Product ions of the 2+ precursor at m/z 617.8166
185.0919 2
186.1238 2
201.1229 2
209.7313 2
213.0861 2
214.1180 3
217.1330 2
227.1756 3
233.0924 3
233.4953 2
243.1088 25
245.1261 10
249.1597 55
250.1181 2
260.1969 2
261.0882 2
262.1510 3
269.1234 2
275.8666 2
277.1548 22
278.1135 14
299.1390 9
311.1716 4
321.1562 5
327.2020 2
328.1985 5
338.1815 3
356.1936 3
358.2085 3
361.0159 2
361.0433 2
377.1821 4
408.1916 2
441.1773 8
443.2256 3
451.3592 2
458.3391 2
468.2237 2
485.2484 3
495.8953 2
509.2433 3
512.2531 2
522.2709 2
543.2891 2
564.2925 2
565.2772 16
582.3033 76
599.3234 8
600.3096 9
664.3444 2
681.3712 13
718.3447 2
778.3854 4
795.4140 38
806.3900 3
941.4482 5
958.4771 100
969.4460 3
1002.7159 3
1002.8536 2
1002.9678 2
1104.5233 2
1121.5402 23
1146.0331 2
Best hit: IYYNVPFYR
Estimated confidence: 99%
Mods: none
Chemical formula: C62H83N13O14
Precursor mass error: +0.3 ppm
Explained intensity: 77%
From protein: Phenylacetate-coenzyme A ligase (paaK, Q8KG56)
Location: 30-38
Neutral mass: 1233.619 Da
Annotation:
185.0919 2 ?
186.1238 2 NV-28 internal
201.1229 2 ?
209.7313 2 ?
213.0861 2 ?
214.1180 3 NV internal
217.1330 2 PF-28 internal
227.1756 3 ?
233.0924 3 ?
233.4953 2 ?
243.1088 25 ?
245.1261 10 PF internal
249.1597 55 a2
250.1181 2 YN-28 internal
260.1969 2 ?
261.0882 2 ?
262.1510 3 ?
269.1234 2 ?
275.8666 2 ?
277.1548 22 b2
278.1135 14 YN internal
299.1390 9 ?
311.1716 4 NVP internal
321.1562 5 y2-17
327.2020 2 ?
328.1985 5 ?
338.1815 3 y2
356.1936 3 ?
358.2085 3 ?
361.0159 2 ?
361.0433 2 ?
377.1821 4 YNV internal
408.1916 2 PFY internal
441.1773 8 YYN internal
443.2256 3 ?
451.3592 2 ?
458.3391 2 ?
468.2237 2 y3-17
485.2484 3 y3
495.8953 2 ?
509.2433 3 ?
512.2531 2 ?
522.2709 2 ?
543.2891 2 ?
564.2925 2 y4-18
565.2772 16 y4-17
582.3033 76 y4
599.3234 8 ?
600.3096 9 ?
664.3444 2 y5-17
681.3712 13 y5
718.3447 2 ?
778.3854 4 y6-17
795.4140 38 y6
806.3900 3 ?
941.4482 5 y7-17
958.4771 100 y7
969.4460 3 ?
1002.7159 3 ?
1002.8536 2 ?
1002.9678 2 ?
1104.5233 2 y8-17
1121.5402 23 y8
1146.0331 2 ?

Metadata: Sample from Chlorobaculum tepidum TLS. Sample conditions: material: whole cell lysate; time: 40 hours post incubation. Digestion: trypsin. Precursors were fragmented using HCD.